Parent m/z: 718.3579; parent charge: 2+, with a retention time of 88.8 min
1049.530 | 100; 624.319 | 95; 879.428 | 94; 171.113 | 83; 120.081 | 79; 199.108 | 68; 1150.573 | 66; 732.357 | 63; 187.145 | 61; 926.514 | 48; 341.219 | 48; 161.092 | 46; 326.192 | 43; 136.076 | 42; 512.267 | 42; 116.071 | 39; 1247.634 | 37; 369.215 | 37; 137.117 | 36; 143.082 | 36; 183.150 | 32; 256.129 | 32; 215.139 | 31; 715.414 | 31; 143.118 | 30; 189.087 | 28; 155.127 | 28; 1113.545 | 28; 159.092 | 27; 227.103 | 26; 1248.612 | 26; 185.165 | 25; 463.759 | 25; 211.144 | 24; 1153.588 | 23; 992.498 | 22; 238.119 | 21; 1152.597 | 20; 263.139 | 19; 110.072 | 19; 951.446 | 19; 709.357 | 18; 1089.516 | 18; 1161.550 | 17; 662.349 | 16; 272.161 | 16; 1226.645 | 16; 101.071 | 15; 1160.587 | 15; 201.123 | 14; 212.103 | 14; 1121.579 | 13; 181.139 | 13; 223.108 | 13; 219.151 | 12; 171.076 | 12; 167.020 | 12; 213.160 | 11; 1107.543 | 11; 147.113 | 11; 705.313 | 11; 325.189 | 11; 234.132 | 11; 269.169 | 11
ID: STPTGLFGYWGNK[Label:13C(6)15N(2)], 0.99
Modifications: a heavy SILAC label on K13; Chemical formula: C61[13C]6H94N14[15N]2O19; Monoisotopic mass: 1434.7023 Da; Precursor mass error: -0.7 ppm; Bonds covered: 10 of 12; Taxon: Homo sapiens; Precursor neutral mass: 1434.701 Da; Residues whose order the peaks leave open: S1-T2, G8-Y9
Interpreted peaks:
imm(F) 120.081
imm(Y) 136.076
y1-H2O 137.117
internal GL-CO 143.118
y1 155.127
imm(W) 159.092
a2 161.092
b2-H2O 171.076
internal GL 171.113
b2 189.087
internal TP 199.108
internal PTG-H2O 238.119
internal PTG 256.129
y2 269.169
internal TGL 272.161
y3 326.192
internal PTGL 369.215
y4 512.267
y11^2+ 624.319
precursor-H2O^2+ 709.357
y6 732.357
y7 879.428
y8 992.498
y9 1049.530
y10 1150.573
y11 1247.634

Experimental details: Taxonomy: Homo sapiens. Recorded for this sample: strain: SNU-1; material: cells; health: stomach cancer; fraction: fraction 7. Digestion enzyme: trypsin. Mass spectrometer: Q Exactive. Fragmentation method: HCD.